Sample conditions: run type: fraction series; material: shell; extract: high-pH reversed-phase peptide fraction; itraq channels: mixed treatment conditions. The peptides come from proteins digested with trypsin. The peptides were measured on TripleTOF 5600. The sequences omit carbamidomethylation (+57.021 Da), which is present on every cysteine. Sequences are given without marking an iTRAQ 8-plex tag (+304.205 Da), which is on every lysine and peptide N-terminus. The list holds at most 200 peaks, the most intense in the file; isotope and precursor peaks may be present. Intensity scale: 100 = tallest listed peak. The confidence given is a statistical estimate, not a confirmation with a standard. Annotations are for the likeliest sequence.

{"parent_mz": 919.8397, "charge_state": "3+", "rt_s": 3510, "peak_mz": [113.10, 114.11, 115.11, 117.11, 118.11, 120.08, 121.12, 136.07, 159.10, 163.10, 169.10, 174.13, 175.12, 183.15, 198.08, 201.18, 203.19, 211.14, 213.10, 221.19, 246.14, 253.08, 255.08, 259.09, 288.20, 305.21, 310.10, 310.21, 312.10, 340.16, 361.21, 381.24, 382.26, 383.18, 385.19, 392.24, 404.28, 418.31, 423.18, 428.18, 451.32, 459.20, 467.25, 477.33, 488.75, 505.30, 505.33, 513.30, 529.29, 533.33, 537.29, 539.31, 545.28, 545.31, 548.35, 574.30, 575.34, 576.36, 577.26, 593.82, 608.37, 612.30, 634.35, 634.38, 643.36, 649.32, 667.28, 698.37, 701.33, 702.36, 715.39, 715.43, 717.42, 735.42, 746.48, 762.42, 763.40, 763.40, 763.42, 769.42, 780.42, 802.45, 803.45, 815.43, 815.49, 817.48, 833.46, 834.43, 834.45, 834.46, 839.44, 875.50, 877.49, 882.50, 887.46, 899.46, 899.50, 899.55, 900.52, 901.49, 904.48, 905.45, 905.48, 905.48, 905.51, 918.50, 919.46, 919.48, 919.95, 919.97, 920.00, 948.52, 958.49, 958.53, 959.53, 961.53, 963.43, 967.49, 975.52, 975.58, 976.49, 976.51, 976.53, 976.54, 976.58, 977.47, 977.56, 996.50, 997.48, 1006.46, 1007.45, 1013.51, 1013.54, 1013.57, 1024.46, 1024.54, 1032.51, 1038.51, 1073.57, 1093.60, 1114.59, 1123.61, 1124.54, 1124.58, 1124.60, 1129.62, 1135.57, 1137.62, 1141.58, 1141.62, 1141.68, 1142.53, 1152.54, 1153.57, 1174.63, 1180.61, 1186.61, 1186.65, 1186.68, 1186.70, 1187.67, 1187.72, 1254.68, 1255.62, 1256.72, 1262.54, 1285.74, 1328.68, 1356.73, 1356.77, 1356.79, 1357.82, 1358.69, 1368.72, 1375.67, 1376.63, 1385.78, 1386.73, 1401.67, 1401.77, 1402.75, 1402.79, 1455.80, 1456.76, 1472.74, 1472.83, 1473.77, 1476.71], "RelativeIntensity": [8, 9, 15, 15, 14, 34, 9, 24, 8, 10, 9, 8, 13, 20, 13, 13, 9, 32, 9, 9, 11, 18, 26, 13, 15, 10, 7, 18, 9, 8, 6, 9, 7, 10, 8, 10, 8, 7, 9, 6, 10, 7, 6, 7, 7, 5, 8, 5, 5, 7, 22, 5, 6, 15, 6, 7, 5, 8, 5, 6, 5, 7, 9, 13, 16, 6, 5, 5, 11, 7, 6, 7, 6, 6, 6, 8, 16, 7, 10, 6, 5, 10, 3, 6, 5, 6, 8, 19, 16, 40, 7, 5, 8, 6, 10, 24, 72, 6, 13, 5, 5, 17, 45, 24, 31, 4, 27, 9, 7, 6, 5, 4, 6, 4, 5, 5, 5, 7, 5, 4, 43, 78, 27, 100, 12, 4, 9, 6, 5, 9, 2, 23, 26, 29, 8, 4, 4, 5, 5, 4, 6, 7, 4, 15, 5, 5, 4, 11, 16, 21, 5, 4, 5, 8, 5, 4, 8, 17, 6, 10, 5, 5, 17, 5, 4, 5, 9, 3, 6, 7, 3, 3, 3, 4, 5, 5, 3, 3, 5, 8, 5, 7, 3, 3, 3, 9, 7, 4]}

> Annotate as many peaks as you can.
175.12  y1 +R
288.20  y2 +L
545.31  y4 +QE
802.45  y7 +SAV
899.50  y8 +P
1013.54  y9 +N
1141.58  y10 +Q
1254.68  y11 +L
1401.77  y12 +F
392.24  b1 +S
505.33  b2 +L
634.38  b3 +E
763.40  b4 +E
834.45  b5 +A
905.48  b6 +A
976.53  b7 +A
1073.57  b8 +P
1186.65  b9 +L
1285.74  b10 +V
1356.77  b11 +A
996.50  y9-NH3
1124.58  y10-NH3
834.46  y15-NH3^2
882.50  y16-H2O^2
1174.63  y22-H2O^2
887.46  b6-H2O
958.53  b7-H2O
477.33  a2
735.42  a4
877.49  a6
310.21  internal PLV
340.16  internal QNP
612.30  internal PSAVQE
305.21  intact tag
113.10  tag reporter
114.11  tag reporter
115.11  tag reporter
117.11  tag reporter
118.11  tag reporter
121.12  tag reporter
803.45  y7+i

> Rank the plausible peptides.
SLEEAAAPLVAFLQNPSAVQELR
Estimated probability: 0.99